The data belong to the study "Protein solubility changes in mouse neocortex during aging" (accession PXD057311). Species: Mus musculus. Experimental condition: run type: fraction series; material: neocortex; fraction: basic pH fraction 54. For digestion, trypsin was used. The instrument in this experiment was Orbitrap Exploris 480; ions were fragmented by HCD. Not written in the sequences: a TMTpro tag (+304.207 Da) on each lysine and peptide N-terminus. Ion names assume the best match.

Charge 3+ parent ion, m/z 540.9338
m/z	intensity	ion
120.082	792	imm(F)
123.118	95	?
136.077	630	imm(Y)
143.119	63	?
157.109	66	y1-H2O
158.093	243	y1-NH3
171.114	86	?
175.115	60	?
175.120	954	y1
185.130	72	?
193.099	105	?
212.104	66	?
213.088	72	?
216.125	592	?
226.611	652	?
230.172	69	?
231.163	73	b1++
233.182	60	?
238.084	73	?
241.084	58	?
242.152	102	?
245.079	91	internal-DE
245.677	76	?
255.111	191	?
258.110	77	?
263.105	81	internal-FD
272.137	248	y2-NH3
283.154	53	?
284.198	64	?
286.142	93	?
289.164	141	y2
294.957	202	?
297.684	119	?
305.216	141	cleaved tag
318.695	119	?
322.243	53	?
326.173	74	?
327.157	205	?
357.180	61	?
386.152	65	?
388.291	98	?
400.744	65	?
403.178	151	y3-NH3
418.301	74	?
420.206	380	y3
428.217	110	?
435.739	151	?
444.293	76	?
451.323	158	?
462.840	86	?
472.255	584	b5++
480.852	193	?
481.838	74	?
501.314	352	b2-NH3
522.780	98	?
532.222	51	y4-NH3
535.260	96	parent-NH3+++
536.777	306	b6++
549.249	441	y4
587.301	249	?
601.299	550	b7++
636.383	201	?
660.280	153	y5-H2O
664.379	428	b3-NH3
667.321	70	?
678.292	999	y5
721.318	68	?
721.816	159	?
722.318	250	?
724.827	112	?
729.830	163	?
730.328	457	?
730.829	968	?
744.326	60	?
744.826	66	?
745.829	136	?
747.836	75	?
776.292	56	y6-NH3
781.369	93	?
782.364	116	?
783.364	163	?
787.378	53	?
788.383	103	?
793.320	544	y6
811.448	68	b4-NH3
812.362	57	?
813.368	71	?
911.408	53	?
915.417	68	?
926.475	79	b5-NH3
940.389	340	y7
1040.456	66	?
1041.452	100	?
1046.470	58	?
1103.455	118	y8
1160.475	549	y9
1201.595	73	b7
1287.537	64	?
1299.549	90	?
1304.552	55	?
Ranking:
1) RGYFDEEMNR (confidence 99%)
Precursor error: +6.7 ppm; Backbone bonds with an ion: 9 of 9; Precursor neutral mass: 1619.780 Da